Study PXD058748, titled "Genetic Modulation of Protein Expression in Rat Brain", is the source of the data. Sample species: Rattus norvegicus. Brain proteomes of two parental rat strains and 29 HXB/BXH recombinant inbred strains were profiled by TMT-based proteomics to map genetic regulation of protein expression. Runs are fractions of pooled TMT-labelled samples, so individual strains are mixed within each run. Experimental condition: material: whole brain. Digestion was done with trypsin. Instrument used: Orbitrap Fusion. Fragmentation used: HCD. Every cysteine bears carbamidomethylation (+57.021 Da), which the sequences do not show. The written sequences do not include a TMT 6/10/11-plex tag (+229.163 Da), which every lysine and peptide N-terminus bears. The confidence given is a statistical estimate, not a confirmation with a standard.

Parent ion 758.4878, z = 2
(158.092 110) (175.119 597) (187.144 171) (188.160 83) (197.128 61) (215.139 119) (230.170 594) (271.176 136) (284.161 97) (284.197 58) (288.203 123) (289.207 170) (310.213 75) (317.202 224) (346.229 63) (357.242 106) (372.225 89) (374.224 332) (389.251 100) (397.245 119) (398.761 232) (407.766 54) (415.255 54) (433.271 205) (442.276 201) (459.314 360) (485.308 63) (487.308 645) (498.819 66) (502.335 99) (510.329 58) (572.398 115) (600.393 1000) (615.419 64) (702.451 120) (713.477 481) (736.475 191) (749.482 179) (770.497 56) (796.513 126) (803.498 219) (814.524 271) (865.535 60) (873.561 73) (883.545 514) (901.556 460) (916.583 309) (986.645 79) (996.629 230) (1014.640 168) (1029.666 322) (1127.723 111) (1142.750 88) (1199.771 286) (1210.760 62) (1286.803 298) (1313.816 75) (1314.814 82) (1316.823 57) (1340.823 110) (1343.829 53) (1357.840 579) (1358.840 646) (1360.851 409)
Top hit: SGLLLTSILTLR, 0.99
Mods: only the fixed ones
Explained intensity: 71%
Cleavages seen: 11 of 11
Explained peaks:
mz,ion
158.09,y1-NH3
175.12,y1
187.14,internal LT-CO
197.13,internal LT-H2O
215.14,internal LT
230.17,whole tag
271.18,y2-NH3
284.20,internal GLL
288.20,y2
289.21,a1
317.20,b1
346.23,a2
372.23,y3-NH3
374.22,b2
389.25,y3
415.26,internal LLTS
459.31,a3
485.31,y4-NH3
487.31,b3
502.34,y4
572.40,a4
600.39,b4
615.42,y5
702.45,y6
713.48,b5
749.48,precursor-H2O++
796.51,b6-H2O
803.50,y7
814.52,b6
873.56,a7
883.55,b7-H2O
901.56,b7
916.58,y8
986.65,a8
996.63,b8-H2O
1014.64,b8
1029.67,y9
1127.72,b9
1142.75,y10
1199.77,y11
1210.76,b10-H2O